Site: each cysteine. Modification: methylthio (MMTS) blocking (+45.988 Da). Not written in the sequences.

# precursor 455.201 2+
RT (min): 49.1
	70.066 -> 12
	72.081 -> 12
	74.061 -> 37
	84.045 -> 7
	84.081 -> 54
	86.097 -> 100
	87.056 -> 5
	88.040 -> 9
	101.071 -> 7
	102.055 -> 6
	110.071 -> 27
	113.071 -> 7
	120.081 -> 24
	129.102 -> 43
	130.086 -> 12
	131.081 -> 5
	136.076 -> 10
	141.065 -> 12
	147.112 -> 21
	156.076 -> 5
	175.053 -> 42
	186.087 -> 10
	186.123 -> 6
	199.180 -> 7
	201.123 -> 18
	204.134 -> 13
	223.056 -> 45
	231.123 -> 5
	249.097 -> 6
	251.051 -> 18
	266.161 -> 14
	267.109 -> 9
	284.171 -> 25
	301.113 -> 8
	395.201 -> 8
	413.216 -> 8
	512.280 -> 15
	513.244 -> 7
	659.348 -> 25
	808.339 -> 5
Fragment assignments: 147.112 -> y1, 284.171 -> y2, 413.216 -> y3, 512.280 -> y4, 659.348 -> y5, 808.339 -> y6, 251.051 -> b2, 129.102 -> y1-H2O, 130.086 -> y1-NH3, 266.161 -> y2-H2O, 395.201 -> y3-H2O, 74.061 -> a1, 223.056 -> a2, 513.244 -> FVEH internal, 72.081 -> V immonium, 84.045 -> E-H2O immonium, 84.081 -> K-NH3 immonium, 102.055 -> E immonium, 110.071 -> H immonium, 120.081 -> F immonium
Suggested sequence: TCFVEHK, 0.99
Elemental formula: C39H60N10O11S2; Intensity explained: 58%; Backbone bonds with an ion: 6 of 6; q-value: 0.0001; Organism: Saccharomyces cerevisiae; Order not fixed by the main ion series: none

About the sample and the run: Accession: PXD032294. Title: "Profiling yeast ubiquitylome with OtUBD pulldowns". The sample under study is from Saccharomyces cerevisiae. Sample details: material: whole cell lysate, affinity pulldown eluate; medium: YPD; time: mid-exponential phase. Protease for the digest: trypsin. The instrument used was Q Exactive.